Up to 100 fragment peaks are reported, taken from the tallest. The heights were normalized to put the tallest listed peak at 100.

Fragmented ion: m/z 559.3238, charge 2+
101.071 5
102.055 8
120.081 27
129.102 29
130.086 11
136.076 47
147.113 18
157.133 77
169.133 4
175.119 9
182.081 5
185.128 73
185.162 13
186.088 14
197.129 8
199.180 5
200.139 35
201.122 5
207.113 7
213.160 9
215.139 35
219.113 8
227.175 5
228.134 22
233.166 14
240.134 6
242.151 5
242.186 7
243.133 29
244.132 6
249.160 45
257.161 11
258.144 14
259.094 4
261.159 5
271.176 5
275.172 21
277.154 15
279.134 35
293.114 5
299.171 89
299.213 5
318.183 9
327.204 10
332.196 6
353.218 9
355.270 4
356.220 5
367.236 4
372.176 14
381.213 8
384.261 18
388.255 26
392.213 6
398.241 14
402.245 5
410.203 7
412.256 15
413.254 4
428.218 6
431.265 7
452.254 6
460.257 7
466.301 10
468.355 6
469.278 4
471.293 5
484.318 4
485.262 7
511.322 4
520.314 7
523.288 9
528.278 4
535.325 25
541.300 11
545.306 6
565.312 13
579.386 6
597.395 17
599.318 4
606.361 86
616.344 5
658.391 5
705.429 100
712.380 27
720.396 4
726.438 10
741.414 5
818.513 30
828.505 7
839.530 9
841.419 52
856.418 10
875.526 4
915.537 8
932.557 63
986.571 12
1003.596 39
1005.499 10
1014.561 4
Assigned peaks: [(102.055, "imm. E"), (136.076, "imm. Y"), (182.081, "y1"), (215.139, "a2"), (243.133, "b2"), (279.134, "y2"), (372.176, "b3"), (392.213, "y3"), (485.262, "b4"), (520.314, "y4"), (726.438, "b6"), (839.530, "b7"), (875.526, "y7"), (986.571, "y8-H2O")]
Leading candidate: IEELIKLPY
How sure: 75%
Neutral mass: 1116.633 Da

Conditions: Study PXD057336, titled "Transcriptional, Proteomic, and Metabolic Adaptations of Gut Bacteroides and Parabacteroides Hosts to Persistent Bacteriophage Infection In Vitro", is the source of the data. enzyme=trypsin. Mass spectrometer Orbitrap Exploris 480, fragmentation HCD.